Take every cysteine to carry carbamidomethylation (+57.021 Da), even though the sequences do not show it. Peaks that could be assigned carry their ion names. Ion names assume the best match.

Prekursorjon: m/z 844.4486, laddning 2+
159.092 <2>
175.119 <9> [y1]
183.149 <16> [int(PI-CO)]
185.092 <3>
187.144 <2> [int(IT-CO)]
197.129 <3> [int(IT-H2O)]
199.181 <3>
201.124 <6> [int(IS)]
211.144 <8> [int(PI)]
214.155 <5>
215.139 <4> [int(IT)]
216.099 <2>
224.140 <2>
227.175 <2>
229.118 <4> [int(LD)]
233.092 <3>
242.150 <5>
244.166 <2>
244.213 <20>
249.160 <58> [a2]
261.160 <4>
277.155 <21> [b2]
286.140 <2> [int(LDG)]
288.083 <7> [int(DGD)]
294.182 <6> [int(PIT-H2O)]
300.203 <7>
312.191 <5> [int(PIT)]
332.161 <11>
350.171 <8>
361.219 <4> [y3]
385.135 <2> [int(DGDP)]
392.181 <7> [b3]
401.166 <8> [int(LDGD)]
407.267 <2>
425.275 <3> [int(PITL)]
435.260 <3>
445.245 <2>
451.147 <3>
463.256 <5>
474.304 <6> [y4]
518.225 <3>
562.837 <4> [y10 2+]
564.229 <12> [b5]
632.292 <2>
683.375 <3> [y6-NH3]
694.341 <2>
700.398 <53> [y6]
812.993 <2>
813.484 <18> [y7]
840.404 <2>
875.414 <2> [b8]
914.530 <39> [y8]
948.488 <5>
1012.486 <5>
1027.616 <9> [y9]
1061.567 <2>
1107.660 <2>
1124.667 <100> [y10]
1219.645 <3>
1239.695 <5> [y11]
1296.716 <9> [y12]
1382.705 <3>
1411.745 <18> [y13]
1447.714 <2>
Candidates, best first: {"YLDGDPITLPEISVR": "high"}
Elemental formula: C76H122N18O25 | Monoisotopic mass: 1686.8829 Da | Matched intensity: 78% | Bond coverage: 11 of 14 | Measured neutral mass: 1686.883 Da | Order not fixed by the main ion series: Y1-L2, P10-E11, S13-V14

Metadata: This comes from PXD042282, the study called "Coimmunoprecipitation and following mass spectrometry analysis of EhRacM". The sample originates from Entamoeba histolytica HM-1:IMSS. Proteins were proteolysed with trypsin. Instrument for these spectra: Orbitrap Fusion Lumos.